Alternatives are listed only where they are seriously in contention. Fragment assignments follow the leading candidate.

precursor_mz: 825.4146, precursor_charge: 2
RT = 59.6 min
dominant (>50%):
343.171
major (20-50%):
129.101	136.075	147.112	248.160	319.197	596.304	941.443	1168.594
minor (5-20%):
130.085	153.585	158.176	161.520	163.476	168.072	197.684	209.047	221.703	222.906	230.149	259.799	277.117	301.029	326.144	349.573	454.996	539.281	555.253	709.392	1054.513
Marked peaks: 147.112 y1+; 248.160 y2+; 319.197 y3+; 539.281 y5+; 596.304 y6+; 709.392 y7+; 343.171 b3+; 555.253 b5+; 941.443 b8+; 1054.513 b9+; 1168.594 b11+; 129.101 y1-H2O+; 130.085 y1-NH3+; 230.149 y2-H2O+; 326.144 b3-NH3+; 136.075 immonium Y
Hits:
  RADPDSWIIGGYATK (prob. 0.99)
Mods: none | Error: -3.8 ppm | Share of listed intensity explained: 73% | Cleavages seen: 9 of 14 | Protein match: Uncharacterized protein (NITMOv2_1415, A0A0K2GB78) | Residues: 62-76 | Protein's organism: Nitrospira moscoviensis | Observed mass: 1648.815 Da

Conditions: Source species: Nitrospira moscoviensis. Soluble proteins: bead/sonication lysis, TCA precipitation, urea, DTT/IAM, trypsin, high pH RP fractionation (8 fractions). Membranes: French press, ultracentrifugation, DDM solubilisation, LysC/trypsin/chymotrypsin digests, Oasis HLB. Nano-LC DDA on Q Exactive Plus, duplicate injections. Experimental condition: run type: fraction series; strain: M-1; genome: NZ_CP011801.1; material: cells; medium: NOB mineral salts medium with nitrite; setting: membrane bioreactor, steady state; extract: soluble protein fraction, high pH reversed-phase fractionated; fraction: high pH fraction 5. The sample was digested using trypsin.